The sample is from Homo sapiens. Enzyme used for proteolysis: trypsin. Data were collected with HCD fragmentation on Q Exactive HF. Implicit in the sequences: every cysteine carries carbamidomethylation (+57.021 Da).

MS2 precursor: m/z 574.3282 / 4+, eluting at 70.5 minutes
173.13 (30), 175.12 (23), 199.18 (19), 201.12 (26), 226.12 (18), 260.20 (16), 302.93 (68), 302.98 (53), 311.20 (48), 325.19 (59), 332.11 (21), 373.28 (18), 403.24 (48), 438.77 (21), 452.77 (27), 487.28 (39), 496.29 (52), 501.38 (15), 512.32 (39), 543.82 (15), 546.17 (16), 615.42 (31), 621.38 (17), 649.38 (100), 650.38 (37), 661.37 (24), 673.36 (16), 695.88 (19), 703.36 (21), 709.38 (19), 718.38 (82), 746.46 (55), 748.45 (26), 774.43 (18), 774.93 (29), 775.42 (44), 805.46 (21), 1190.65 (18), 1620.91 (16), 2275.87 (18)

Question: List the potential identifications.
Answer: LRLEHVGVSLTDDLMNKLLK
Confidence in the match: confident

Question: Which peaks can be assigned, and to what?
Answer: 260.20 [y2 +LK], 373.28 [y3 +L], 501.38 [y4 +K], 615.42 [y5 +N], 746.46 [y6 +M], 1190.65 [y10], 695.88 [y12^2 +SL], 512.32 [b4], 649.38 [b5 +H], 325.19 [b5^2], 748.45 [b6 +V], 805.46 [b7 +G], 403.24 [b7^2], 452.77 [b8^2 +V], 496.29 [b9^2 +S], 718.38 [b13^2], 774.93 [b14^2 +L], 487.28 [b9-H2O^2], 543.82 [b10-H2O^2], 709.38 [b13-H2O^2], 621.38 [a5], 173.13 [internal SL-CO], 201.12 [internal SL], 332.11 [internal TDD], 775.42 [b14^2 isotope]